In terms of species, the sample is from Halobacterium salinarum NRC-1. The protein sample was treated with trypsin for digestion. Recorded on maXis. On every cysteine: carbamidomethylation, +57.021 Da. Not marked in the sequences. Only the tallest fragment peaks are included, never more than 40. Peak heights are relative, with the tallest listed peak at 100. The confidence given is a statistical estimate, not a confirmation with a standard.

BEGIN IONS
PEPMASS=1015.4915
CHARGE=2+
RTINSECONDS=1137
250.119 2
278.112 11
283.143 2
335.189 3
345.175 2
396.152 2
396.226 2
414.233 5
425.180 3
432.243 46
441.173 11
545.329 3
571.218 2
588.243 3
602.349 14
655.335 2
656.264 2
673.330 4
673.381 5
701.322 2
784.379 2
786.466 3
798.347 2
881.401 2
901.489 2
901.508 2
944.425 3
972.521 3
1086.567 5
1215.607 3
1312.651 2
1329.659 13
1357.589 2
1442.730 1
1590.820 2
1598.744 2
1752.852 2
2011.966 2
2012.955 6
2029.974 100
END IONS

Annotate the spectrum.
| m/z | ion |
|---|---|
| 335.189 | y3 +TSK |
| 432.243 | y4 +P |
| 545.329 | y5 +I |
| 602.349 | y6 +G |
| 673.381 | y7 +A |
| 786.466 | y8 +L |
| 901.508 | y9 +D |
| 972.521 | y10 +A |
| 1086.567 | y11 +N |
| 1215.607 | y12 +E |
| 1329.659 | y13 +N |
| 1442.730 | y14 +L |
| 1752.852 | y16 +YF |
| 278.112 | b2 +YN |
| 441.173 | b3 +Y |
| 588.243 | b4 +F |
| 701.322 | b5 +L |
| 944.425 | b7 +NE |
| 1357.589 | b11 |
| 1598.744 | b14 +AGI |
| 414.233 | y4-H2O |
| 1312.651 | y13-NH3 |
| 571.218 | b4-NH3 |
| 798.347 | b6-NH3 |
| 250.119 | a2 |
| 673.330 | a5 |
| 2029.974 | precursor |
| 425.180 | int(NYF) |

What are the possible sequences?
#1 YNYFLNENADLAGIPTSK [99%]

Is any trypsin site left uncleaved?
No missed sites.

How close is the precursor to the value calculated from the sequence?
m/z calculated: 1015.4969. Resulting error: -5.3 ppm.

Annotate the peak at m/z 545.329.
The peak at m/z 545.329 comes from y5, that is, the last 5 residues (IPTSK), charge 1+.